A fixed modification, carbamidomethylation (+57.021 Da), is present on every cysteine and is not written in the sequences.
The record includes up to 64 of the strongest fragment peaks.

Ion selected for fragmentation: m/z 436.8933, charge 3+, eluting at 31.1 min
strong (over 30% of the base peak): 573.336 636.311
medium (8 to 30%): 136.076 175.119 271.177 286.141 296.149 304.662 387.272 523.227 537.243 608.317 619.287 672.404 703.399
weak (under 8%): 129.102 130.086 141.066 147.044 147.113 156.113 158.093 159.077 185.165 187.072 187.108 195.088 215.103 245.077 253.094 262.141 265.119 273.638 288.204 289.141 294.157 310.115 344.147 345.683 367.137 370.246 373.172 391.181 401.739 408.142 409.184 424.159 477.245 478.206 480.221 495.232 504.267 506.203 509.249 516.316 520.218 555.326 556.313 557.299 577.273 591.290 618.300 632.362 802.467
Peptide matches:
1) YEDVVAKLEDK (prob. 99%)
Molecular formula: C58H93N13O21; Monoisotopic mass: 1307.6609 Da; Error: -2.2 ppm; Bond coverage: 8 of 10; From protein: Large ribosomal subunit protein uL13B (RPL16B, P26785); Neutral mass: 1307.658 Da; Stretches of unproven order: Y1-D3
Identified fragments: 147.11 is y1+; 262.14 is y2+; 391.18 is y3+; 504.27 is y4+; 632.36 is y5+; 703.40 is y6+; 802.47 is y7+; 401.74 is y7++; 408.14 is b3+; 129.10 is y1-H2O+; 130.09 is y1-NH3+; 373.17 is y3-H2O+; 265.12 is a2+; 136.08 is Y immonium

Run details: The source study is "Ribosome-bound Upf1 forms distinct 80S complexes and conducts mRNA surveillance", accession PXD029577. The sample was sourced from Saccharomyces cerevisiae. Proteolysis: trypsin.